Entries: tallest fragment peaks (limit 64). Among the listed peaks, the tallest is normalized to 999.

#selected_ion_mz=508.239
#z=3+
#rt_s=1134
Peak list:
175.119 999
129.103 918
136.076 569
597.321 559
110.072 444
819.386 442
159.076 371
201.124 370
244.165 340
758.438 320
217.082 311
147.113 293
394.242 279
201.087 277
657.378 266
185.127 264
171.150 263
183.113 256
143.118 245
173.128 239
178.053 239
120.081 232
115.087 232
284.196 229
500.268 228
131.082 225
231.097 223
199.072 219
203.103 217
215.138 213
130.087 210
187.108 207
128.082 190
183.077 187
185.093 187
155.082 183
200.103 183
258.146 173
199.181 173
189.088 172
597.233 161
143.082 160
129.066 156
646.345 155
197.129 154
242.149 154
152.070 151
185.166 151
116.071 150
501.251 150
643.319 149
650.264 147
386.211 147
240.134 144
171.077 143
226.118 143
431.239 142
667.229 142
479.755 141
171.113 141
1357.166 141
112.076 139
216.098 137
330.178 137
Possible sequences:
#1 DTHDQLSEPSEVR(+10.01): firm, 99%
Mods: a heavy SILAC label on R13; Formula: C55[13C]6H97N15[15N]4O26; Theoretical neutral mass: 1521.6935 Da; Intensity explained: 16%; Bonds covered: 6 of 12; Protein match: Plectin (Plec, Q9QXS1); Position in protein: 3976-3988; Observed mass: 1521.695 Da; Stretches of unproven order: D1-T2, H3-Q5, L6-E8, S10-E11
What each peak is: 185.127 [y1+]; 284.196 [y2+]; 500.268 [y4+]; 597.321 [y5+]; 217.082 [b2+]; 597.233 [b5+]; 199.072 [b2-H2O+]; 189.088 [a2+]; 110.072 [imm(H)]

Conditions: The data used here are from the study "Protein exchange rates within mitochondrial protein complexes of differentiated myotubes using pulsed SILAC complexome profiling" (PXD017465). Sample from Mus musculus. Experimental condition: strain: C2C12; material: differentiated myotubes, mitochondrial fraction; treatment: pulsed SILAC heavy arginine and lysine; time: 6 hours labelling. Digest: trypsin. Instrument = Q Exactive; fragmentation = HCD.